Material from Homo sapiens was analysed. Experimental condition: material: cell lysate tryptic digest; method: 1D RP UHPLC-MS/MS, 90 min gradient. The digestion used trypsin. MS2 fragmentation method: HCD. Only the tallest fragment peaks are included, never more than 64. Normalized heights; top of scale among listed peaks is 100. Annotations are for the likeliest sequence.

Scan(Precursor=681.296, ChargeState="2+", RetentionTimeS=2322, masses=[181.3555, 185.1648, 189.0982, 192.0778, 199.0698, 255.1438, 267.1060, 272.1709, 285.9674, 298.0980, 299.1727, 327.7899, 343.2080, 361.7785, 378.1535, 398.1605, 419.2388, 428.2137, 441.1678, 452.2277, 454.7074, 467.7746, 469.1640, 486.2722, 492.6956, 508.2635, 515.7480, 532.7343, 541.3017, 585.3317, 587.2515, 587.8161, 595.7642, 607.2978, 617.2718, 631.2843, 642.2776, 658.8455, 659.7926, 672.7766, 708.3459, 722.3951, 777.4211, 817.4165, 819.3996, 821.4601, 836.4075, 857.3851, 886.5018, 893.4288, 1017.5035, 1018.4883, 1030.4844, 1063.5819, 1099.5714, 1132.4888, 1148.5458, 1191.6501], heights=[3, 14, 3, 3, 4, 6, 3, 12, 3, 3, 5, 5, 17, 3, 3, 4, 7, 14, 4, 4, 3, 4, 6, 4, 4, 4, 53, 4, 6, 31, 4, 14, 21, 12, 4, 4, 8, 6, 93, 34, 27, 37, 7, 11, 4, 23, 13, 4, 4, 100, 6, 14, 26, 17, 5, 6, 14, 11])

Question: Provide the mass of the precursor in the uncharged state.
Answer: Take the m/z, subtract 1.00728, multiply what remains by 2, and you get 1360.577 Da.

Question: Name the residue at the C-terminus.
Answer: Arginine [R].

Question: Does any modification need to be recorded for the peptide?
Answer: Yes, the peptide bears carbamylation on the N-terminus and carbamidomethylation on C3.

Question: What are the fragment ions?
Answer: y2 +PR 272.17, y3 +F 419.24, y5 +GM 607.30, y6 +T 708.35, y7 +Q 836.41, y8 +G 893.43, y9 +H 1030.48, y9^2 515.75, y10^2 +C[Carbamidomethyl] 595.76, y11^2 +A 631.28, b4 469.16, b7^2 +GQT 378.15, y2-NH3 255.14, y10-NH3^2 587.25, a4 441.17, precursor-NH3^2 672.78, C[Carbamidomethyl]H internal 298.10

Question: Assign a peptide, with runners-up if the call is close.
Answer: [Carbamyl]-GAC[Carbamidomethyl]HGQTGMFPR
Probability: 0.99

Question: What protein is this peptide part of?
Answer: Growth factor receptor-bound protein 2 (GRB2, P62993), residues 196 to 207.